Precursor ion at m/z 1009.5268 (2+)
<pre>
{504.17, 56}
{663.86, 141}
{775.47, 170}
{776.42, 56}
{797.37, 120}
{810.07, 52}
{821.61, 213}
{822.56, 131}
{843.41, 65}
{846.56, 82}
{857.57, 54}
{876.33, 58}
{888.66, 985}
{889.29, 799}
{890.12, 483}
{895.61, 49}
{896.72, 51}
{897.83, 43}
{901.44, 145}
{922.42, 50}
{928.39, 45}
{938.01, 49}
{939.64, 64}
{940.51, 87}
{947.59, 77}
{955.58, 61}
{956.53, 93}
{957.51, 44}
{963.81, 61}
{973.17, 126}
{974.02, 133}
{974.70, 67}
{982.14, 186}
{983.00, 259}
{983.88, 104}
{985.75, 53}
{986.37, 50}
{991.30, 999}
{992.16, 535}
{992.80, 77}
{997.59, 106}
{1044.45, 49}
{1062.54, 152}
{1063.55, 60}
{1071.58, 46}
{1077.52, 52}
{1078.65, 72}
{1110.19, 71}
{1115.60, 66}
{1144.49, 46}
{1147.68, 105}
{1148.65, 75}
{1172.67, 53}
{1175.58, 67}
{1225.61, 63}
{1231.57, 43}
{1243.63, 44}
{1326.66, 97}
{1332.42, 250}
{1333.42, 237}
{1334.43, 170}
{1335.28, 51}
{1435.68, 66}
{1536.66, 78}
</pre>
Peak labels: y5 (504.17); y8 (775.47); y9 (846.56); y10 (947.59); y11 (1062.54); y12 (1175.58); y15 (1536.66); b8 (843.41); b9 (956.53); b10 (1071.58); b11 (1172.67); b12 (1243.63); y11-H2O (1044.45); b12-H2O (1225.61); a9 (928.39); y8 isotope (776.42); b9 isotope (957.51); y11 isotope (1063.55)
Proposed peptide: VAVLVDDMIDTAGTITNAAK (0.90)
Modified residues: none
Chemical formula: C86H148N22O31S
Theoretical neutral mass: 2017.0402 Da
Precursor mass error: -0.5 ppm
Share of listed intensity explained: 14%
Backbone bonds with an ion: 7 of 19
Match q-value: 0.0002
Source protein: ribose-phosphate diphosphokinase (CHLRE_08g378850v5, A0A2K3DHX3)
Protein positions: 318-337
Protein's organism: Chlamydomonas reinhardtii
Observed mass: 2017.039 Da

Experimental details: The sample was sourced from Chlamydomonas reinhardtii. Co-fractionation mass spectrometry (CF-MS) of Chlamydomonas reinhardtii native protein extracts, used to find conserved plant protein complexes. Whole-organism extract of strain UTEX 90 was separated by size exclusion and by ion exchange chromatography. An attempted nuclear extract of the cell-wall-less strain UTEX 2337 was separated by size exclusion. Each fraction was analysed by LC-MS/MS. Conditions of this sample: run type: fraction series; strain: UTEX 2337 (cell wall-less); material: whole cells; extract: nuclear extract (CelLytic PN kit); method: size exclusion fractionation (BioSep-SEC-s4000), Orbitrap Fusion; fraction: 14. Digestion of the proteins employed trypsin. Fragment tolerance: 0.5 m/z.